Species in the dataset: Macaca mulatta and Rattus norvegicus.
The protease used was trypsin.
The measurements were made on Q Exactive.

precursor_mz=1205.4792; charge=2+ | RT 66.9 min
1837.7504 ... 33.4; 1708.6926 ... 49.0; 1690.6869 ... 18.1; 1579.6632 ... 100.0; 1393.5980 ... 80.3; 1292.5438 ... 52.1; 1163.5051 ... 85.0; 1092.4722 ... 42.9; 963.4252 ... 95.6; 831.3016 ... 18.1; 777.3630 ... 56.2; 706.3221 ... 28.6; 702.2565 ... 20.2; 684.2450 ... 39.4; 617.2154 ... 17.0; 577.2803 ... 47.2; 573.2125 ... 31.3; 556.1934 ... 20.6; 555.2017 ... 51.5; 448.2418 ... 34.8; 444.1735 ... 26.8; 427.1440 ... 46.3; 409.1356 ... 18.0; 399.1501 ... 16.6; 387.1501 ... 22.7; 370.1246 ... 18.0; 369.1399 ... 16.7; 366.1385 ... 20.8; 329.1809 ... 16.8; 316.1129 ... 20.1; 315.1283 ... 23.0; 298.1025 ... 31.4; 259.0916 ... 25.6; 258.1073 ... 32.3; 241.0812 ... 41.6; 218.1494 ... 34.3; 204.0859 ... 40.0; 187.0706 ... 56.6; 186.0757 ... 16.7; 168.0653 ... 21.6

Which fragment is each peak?
y15 1579.6632
y9 963.4252
y11 1163.5051
y13 1393.5980
internal EG 187.0706
y7 777.3630
y12 1292.5438
b5-H2O 555.2017
y16 1708.6926
y5 577.2803
b4-H2O 427.1440
y10 1092.4722
b2-H2O 241.0812
b6-H2O 684.2450
y4 448.2418
y2 218.1494
y17 1837.7504
internal EQ 258.1073
b3-H2O 298.1025
b5 573.2125
y6 706.3221
internal EGEQ 444.1735
b2 259.0916
internal GEQ 315.1283
internal EQE 387.1501
b5-NH3 556.1934
b6 702.2565
b3 316.1129
b7 831.3016
y16-H2O 1690.6869
y3-H2O 329.1809
internal EQE-H2O 369.1399

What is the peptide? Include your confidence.
EEGEQEEGETEAEGEAEETEAK
Match confidence: very strong, 99%
Could also be: nothing close

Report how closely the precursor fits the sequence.
The calculated value is m/z 1205.4804, and the resulting error is -1.0 ppm.

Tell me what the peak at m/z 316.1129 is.
mz=316.1129; ion=b3; description=the first 3 residues (EEG), charge 1+